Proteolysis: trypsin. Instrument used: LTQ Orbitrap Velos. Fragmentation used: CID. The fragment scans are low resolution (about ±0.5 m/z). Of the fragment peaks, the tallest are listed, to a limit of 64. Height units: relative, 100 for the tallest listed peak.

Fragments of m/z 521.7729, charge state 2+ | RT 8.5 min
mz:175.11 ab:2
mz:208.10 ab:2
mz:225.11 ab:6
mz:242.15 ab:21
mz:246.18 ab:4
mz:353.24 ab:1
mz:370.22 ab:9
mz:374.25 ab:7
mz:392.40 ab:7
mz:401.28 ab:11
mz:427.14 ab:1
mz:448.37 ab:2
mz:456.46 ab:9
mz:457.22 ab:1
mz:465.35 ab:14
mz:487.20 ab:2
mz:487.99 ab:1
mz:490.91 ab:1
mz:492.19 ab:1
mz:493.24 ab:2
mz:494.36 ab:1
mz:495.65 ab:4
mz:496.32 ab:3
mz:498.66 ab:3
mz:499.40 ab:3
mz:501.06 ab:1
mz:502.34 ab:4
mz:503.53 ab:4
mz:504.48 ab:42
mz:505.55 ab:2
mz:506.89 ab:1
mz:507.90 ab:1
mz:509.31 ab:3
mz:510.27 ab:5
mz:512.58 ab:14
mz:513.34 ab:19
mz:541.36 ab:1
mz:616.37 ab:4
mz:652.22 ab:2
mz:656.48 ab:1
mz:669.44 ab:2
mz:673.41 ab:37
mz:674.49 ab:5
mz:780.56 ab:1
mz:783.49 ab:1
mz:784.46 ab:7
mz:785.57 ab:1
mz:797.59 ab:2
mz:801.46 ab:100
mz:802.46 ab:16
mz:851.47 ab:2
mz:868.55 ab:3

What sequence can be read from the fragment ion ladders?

Precursor neutral mass is 1041.531 Da (m/z 521.7729, charge state 2+).

The y series goes from the C-terminus, and its starting value is water plus a proton (19.018):
y1 175.11: +156.09 = R
y2 246.18: +71.07 = A
y3 374.25: +128.07 = K/Q
y4 502.34: +128.09 = K/Q
y5 616.37: +114.03 = N
y6 673.41: +57.04 = G
y7 801.46: +128.05 = K/Q
Subtracting the last y ion from MH+: 241.08 = perhaps K/Q + L/I (order unknown)

Here is the b series, read from the N-terminus and starting from a proton (1.007):
b2 242.15: +241.14 = perhaps K/Q + L/I (order unknown)
b3 370.22: +128.07 = K/Q
b5 541.36: +171.14 = perhaps G + N (order unknown)
b ion 868.55: +327.19 = a gap of unknown composition
MH+ less water exceeds the last b ion by 155.98, corresponding to R

Sequence with mass gaps: <241.14>(K/Q)GN(K/Q)(K/Q)AR.

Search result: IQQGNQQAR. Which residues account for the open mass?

241.14: IQ, 241.143 by calculation
Whole peptide: calculated 1041.532 Da, measured 1041.531.

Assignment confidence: secure
Ions assigned: {"y(1)+ +R": 175.11, "y(2)+ +A": 246.18, "y(3)+ +Q": 374.25, "y(4)+ +Q": 502.34, "y(5)+ +N": 616.37, "y(6)+ +G": 673.41, "y(7)+ +Q": 801.46, "y(7)++": 401.28, "y(8)++ +Q": 465.35, "b(2)+ +IQ": 242.15, "b(3)+ +Q": 370.22, "b(5)+ +GN": 541.36, "b(8)+ +QQA": 868.55, "y(7)-NH3+": 784.46, "b(2)-NH3+": 225.11, "b(8)-NH3+": 851.47, "precursor-H2O++": 512.58, "y(6)+ 13C": 674.49, "y(7)-NH3+ 13C": 785.57, "y(7)+ 13C": 802.46}